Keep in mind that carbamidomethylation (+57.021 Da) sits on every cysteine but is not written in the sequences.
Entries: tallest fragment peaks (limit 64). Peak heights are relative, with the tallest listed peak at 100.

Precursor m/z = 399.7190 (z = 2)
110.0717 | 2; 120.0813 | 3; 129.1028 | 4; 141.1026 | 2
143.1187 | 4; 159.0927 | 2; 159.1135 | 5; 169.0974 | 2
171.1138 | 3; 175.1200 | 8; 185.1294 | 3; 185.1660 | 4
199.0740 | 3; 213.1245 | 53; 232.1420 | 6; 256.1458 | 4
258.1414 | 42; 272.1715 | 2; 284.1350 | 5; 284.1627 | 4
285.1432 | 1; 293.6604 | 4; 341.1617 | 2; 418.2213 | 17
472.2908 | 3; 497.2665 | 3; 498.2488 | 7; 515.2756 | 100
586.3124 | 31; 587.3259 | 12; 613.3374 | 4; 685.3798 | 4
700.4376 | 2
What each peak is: 175.1200 = y1 +R, 232.1420 = y2 +G, 418.2213 = y3 +W, 515.2756 = y4 +P, 258.1414 = y4(2+), 586.3124 = y5 +A, 293.6604 = y5(2+), 685.3798 = y6 +V, 213.1245 = b2 +[Acetyl]-AV, 284.1627 = b3 +A, 497.2665 = y4-18, 498.2488 = y4-17, 285.1432 = y5-17(2+), 185.1294 = a2, 141.1026 = int(AP-28), 143.1187 = int(VA-28), 169.0974 = int(AP), 171.1138 = int(VA), 341.1617 = int(PWG), 159.0927 = W immonium
Rank 1: [Acetyl]-AVAPWGR
Conf.: very strong, 99%
Elemental formula: C37H55N11O9 | Calculated monoisotopic mass: 797.4184 Da | Protein match: E3 ubiquitin-protein ligase CBL-C (CBLC, Q9ULV8) | Position in protein: 4-10 | Organism: Homo sapiens | Neutral mass: 797.423 Da | Residues the ladder does not order: none

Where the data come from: Organism(s): Homo sapiens. Frag. method: HCD.